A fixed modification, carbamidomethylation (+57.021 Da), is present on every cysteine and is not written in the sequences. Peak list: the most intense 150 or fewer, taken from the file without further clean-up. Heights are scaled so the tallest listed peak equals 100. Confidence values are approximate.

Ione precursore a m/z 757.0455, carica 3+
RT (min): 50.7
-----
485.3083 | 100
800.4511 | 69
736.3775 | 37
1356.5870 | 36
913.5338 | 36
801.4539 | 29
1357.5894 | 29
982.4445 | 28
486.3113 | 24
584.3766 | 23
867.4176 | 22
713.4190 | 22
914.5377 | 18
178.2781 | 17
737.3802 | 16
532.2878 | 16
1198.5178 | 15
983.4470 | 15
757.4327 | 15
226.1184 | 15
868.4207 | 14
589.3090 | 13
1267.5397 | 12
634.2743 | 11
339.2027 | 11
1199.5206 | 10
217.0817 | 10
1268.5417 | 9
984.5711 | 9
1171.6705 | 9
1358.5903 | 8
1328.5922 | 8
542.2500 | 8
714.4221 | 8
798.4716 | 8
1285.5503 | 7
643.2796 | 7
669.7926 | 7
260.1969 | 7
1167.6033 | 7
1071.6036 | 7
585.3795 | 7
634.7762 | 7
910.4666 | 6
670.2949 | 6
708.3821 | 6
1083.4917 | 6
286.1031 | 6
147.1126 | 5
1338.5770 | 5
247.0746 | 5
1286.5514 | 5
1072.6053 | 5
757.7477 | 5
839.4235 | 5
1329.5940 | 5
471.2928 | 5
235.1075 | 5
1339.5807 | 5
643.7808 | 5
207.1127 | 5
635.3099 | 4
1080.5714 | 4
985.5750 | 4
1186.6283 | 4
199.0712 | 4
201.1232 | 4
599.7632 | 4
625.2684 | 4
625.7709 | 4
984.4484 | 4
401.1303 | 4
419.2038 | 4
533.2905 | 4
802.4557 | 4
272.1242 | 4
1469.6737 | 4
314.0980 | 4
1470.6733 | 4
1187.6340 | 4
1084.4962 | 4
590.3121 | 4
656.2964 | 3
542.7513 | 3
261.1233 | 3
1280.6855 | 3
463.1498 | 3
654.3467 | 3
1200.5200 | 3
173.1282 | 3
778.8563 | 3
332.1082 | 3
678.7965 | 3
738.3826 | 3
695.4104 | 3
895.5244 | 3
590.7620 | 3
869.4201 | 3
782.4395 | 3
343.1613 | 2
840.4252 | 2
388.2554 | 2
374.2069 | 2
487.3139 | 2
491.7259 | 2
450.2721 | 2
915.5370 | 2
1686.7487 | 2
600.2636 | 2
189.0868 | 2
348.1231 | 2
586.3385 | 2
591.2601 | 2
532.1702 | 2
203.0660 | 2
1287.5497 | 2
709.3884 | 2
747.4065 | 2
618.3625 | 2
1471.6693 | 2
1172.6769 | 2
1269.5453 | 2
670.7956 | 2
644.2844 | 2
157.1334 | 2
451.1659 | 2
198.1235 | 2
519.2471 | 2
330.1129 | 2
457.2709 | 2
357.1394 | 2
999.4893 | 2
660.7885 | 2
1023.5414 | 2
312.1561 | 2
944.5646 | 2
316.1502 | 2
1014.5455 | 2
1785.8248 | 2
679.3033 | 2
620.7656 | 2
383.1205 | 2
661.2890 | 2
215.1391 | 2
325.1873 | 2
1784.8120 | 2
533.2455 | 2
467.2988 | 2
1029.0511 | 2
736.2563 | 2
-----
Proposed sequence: RDFLGFMDTDSALSEVPQLK
Assignment confidence: confident
Calculated mass: 2268.1096 Da
Error: +2.2 ppm
Cleavages seen: 18 of 19
From protein: MAX gene-associated protein (MGA, Q8IWI9)
Position in protein: 330-349
Order taken from the database: R1-D2
Annotated peaks:
| m/z | ion |
|---|---|
| 147.1126 | y1 |
| 173.1282 | internal LS-CO |
| 189.0868 | internal DT-CO |
| 198.1235 | internal PQ-CO |
| 199.0712 | internal DT-H2O |
| 201.1232 | internal LS |
| 203.0660 | internal DS |
| 217.0817 | internal DT |
| 226.1184 | internal PQ |
| 247.0746 | internal MD |
| 260.1969 | y2 |
| 314.0980 | internal DTD-H2O |
| 316.1502 | internal SEV |
| 325.1873 | internal VPQ |
| 330.1129 | internal MDT-H2O |
| 332.1082 | internal DTD |
| 339.2027 | internal PQL |
| 348.1231 | internal MDT |
| 388.2554 | y3 |
| 419.2038 | b3 |
| 451.1659 | internal GFMD |
| 457.2709 | y8++ |
| 463.1498 | internal MDTD |
| 467.2988 | y4-H2O |
| 485.3083 | y4 |
| 486.3113 | y4 isotope |
| 487.3139 | y4 2nd isotope |
| 491.7259 | b8++ |
| 532.2878 | b4 |
| 533.2455 | b9-H2O++ |
| 533.2905 | b4 isotope |
| 542.2500 | b9++ |
| 542.7513 | b9++ isotope |
| 584.3766 | y5 |
| 585.3795 | y5 isotope |
| 589.3090 | b5 |
| 590.3121 | b5 isotope |
| 590.7620 | b10-H2O++ |
| 591.2601 | b10-H2O++ isotope |
| 599.7632 | b10++ |
| 600.2636 | b10++ isotope |
| 634.2743 | b11-H2O++ |
| 634.7762 | b11-H2O++ isotope |
| 643.2796 | b11++ |
| 643.7808 | b11++ isotope |
| 644.2844 | b11++ 2nd isotope |
| 669.7926 | b12-H2O++ |
| 670.2949 | b12-H2O++ isotope |
| 670.7956 | b12-H2O++ 2nd isotope |
| 678.7965 | b12++ |
| 679.3033 | b12++ isotope |
| 695.4104 | y6-H2O |
| 708.3821 | a6 |
| 709.3884 | a6 isotope |
| 713.4190 | y6 |
| 714.4221 | y6 isotope |
| 736.3775 | b6 |
| 737.3802 | b6 isotope |
| 738.3826 | b6 2nd isotope |
| 778.8563 | b14++ |
| 782.4395 | y7-H2O |
| 800.4511 | y7 |
| 801.4539 | y7 isotope |
| 802.4557 | y7 2nd isotope |
| 839.4235 | a7 |
| 840.4252 | a7 isotope |
| 867.4176 | b7 |
| 868.4207 | b7 isotope |
| 869.4201 | b7 2nd isotope |
| 895.5244 | y8-H2O |
| 913.5338 | y8 |
| 914.5377 | y8 isotope |
| 915.5370 | y8 2nd isotope |
| 982.4445 | b8 |
| 983.4470 | b8 isotope |
| 984.4484 | b8 2nd isotope |
| 984.5711 | y9 |
| 985.5750 | y9 isotope |
| 999.4893 | y18++ |
| 1071.6036 | y10 |
| 1072.6053 | y10 isotope |
| 1083.4917 | b9 |
| 1084.4962 | b9 isotope |
| 1186.6283 | y11 |
| 1187.6340 | y11 isotope |
| 1198.5178 | b10 |
| 1199.5206 | b10 isotope |
| 1200.5200 | b10 2nd isotope |
| 1267.5397 | b11-H2O |
| 1268.5417 | b11-H2O isotope |
| 1269.5453 | b11-H2O 2nd isotope |
| 1285.5503 | b11 |
| 1286.5514 | b11 isotope |
| 1287.5497 | b11 2nd isotope |
| 1328.5922 | a12 |
| 1329.5940 | a12 isotope |
| 1338.5770 | b12-H2O |
| 1339.5807 | b12-H2O isotope |
| 1356.5870 | b12 |
| 1357.5894 | b12 isotope |
| 1358.5903 | b12 2nd isotope |
| 1469.6737 | b13 |
| 1470.6733 | b13 isotope |
| 1471.6693 | b13 2nd isotope |
| 1784.8120 | b16 |
| 1785.8248 | b16 isotope |

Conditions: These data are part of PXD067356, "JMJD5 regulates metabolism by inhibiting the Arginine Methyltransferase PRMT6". The study covers Homo sapiens and Mus musculus. Recorded for this sample: genotype: JMJD5 wild type. Enzyme used for proteolysis: trypsin. For these measurements the instrument was Orbitrap Fusion Lumos and fragmentation was done by HCD.